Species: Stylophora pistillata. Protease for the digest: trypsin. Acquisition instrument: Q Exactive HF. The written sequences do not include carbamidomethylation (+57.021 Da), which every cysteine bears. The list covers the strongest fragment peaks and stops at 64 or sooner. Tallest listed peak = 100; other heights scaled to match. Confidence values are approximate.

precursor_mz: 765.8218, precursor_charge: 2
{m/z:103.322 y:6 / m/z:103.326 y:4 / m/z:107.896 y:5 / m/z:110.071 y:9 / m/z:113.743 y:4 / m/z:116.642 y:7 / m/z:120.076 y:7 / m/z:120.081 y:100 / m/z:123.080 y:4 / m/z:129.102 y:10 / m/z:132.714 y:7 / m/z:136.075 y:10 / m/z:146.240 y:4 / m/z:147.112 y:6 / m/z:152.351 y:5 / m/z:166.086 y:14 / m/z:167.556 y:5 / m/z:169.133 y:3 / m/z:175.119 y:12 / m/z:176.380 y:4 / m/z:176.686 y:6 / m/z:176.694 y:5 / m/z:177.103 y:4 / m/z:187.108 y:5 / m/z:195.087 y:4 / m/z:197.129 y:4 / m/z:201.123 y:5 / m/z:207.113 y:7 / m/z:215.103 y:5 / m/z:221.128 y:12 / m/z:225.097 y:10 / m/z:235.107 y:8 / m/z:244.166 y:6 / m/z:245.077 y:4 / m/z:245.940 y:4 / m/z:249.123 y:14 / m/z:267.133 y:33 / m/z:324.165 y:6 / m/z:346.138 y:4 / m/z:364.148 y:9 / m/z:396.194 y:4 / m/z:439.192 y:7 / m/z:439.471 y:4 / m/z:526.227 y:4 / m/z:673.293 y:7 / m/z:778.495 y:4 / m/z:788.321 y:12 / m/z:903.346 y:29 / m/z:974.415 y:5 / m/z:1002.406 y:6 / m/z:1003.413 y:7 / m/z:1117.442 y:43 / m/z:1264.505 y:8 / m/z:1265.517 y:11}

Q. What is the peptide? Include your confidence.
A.
#1 HSVDSFDDVDFTF, 99%

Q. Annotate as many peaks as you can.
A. y(1) at 166.086, y(2) at 267.133, b(2) at 225.097, b(3) at 324.165, b(4) at 439.192, b(5) at 526.227, b(6) at 673.293, b(7) at 788.321, b(8) at 903.346, b(9) at 1002.406, b(10) at 1117.442, b(11) at 1264.505, y(2)-H2O at 249.123, y(3)-H2O at 396.194, a(9) at 974.415, int. SV at 187.108, int. SF-CO at 207.113, int. VD at 215.103, int. SF at 235.107, int. DFT-H2O at 346.138, int. DFT at 364.148, imm H at 110.071, imm F at 120.081, b(9) 13C at 1003.413, b(11) 13C at 1265.517

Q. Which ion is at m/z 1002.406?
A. m/z 1002.406 represents b(9), namely the first 9 residues (HSVDSFDDV), charge 1+.